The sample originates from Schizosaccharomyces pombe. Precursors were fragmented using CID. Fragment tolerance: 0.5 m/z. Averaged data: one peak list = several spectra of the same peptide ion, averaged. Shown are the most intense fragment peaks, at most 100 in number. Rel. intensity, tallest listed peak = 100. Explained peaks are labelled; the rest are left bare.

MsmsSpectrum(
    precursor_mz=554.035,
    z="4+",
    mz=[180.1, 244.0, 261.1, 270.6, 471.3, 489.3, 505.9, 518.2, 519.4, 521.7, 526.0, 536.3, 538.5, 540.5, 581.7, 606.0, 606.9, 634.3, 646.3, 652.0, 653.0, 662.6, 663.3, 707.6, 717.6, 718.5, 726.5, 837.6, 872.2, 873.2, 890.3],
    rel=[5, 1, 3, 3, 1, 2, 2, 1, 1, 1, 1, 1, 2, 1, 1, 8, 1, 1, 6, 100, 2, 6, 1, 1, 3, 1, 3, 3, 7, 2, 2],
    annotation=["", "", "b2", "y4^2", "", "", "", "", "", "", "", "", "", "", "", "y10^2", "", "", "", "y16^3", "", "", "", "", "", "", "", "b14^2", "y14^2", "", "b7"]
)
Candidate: LM(ox)PIYQQISIHFADLHDR
Estimated confidence: 99%
Runners-up: -
Modified residues: oxidation on M2 | Bonds covered: 5 of 17 | Source protein: Acetyl-CoA carboxylase (cut6, P78820) | Location: 2122-2139 | Order taken from the database: L1-M2, P3-I4, Y5-Q7, S9-D14, L15-R18